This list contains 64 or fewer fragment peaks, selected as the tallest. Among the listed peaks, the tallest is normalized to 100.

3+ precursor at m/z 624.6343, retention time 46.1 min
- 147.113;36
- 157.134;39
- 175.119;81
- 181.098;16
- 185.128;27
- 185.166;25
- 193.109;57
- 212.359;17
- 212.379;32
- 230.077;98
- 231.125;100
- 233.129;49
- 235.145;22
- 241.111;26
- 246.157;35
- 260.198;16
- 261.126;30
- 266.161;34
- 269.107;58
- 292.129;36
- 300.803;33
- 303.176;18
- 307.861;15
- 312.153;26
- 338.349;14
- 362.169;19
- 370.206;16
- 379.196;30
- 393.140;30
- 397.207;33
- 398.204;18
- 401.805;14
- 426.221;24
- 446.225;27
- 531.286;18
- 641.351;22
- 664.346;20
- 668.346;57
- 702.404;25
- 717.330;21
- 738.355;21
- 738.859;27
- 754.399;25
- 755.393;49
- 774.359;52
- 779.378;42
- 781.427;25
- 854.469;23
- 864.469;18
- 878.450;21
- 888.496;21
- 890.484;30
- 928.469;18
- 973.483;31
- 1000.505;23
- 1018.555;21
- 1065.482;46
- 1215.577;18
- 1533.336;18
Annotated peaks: [(175.12, "y1"), (303.18, "y2"), (531.29, "y4"), (668.35, "y5"), (781.43, "y6"), (928.47, "y7"), (1215.58, "y10"), (738.36, "y12^2+"), (266.16, "b2"), (397.21, "b3"), (864.47, "y7-64"), (379.20, "b3-18"), (738.86, "y12^2+ 13C")]
Ranking:
  KHMPYTDAM[Oxidation]IHEVQR, 99%
Modifications: oxidation on M9
Error: -0.4 ppm
Matched intensity: 22%
Bonds covered: 9 of 14
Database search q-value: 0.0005

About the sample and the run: Material from Rattus norvegicus was analysed. Recorded for this sample: strain: Sprague-Dawley; material: liver; treatment: disulfiram; dose: 100 mg/kg body weight; medium: standard diet; time: 12 weeks. The digestion used trypsin. Mass spectrometer Q Exactive, fragmentation HCD.